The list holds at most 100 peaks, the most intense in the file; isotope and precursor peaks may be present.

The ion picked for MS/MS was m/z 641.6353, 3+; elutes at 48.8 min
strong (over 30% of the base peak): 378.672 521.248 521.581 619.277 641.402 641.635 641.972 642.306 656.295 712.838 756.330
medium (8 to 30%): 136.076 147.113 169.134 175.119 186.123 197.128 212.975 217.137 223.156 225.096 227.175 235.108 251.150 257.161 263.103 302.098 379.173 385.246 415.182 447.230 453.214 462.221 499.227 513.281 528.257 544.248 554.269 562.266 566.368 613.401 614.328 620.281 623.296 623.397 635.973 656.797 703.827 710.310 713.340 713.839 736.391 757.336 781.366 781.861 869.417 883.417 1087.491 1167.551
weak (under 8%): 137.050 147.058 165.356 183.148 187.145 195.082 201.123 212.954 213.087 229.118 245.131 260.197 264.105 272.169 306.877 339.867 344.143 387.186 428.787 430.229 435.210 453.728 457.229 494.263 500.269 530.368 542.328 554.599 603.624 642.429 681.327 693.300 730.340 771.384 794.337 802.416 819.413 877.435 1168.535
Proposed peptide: DFVHLSHSMLHGDGTNR
Certainty: almost certain
Modified residues: none
Molecular formula: C81H123N27O26S
Precursor error: -0.7 ppm
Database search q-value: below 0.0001
Protein: Carnitine O-palmitoyltransferase 2, mitochondrial (CPT2, Q2KJB7)
Taxon: Bos taurus
Precursor neutral mass: 1921.884 Da
Order taken from the database: D1-F2, S6-H7, G14-N16
Peak identities:
m/z 175.119: y1
m/z 201.123: internal-LS
m/z 217.137: internal-ML-28
m/z 223.156: internal-HL-28
m/z 225.096: internal-SH
m/z 235.108: a2
m/z 245.131: internal-ML
m/z 251.150: internal-HL
m/z 263.103: b2
m/z 264.105: b2+i
m/z 378.672: y7^2
m/z 379.173: y7^2+i
m/z 435.210: y8^2
m/z 447.230: y4
m/z 453.214: b8-18^2
m/z 462.221: b8^2
m/z 499.227: b4
m/z 521.248: y14^3
m/z 521.581: y14^3+i
m/z 544.248: y10^2
m/z 554.269: y15^3
m/z 554.599: y15^3+i
m/z 619.277: y6
m/z 620.281: y6+i
m/z 641.635: p^3
m/z 641.972: p^3+i
m/z 656.295: y12^2
m/z 656.797: y12^2+i
m/z 681.327: b12^2
m/z 703.827: y13-18^2
m/z 712.838: y13^2
m/z 713.340: y13^2+i
m/z 713.839: y13^2+2i
m/z 756.330: y7
m/z 757.336: y7+i
m/z 781.366: y14^2
m/z 781.861: y14^2+i
m/z 869.417: y8
m/z 1087.491: y10
m/z 1167.551: b10

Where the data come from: The sample is from Bos taurus. Sample details: strain: German Holstein; material: kidney cortex and medulla; medium: total mixed ration, 15% crude protein. Digestion of the proteins employed trypsin. The instrument used was Q Exactive HF.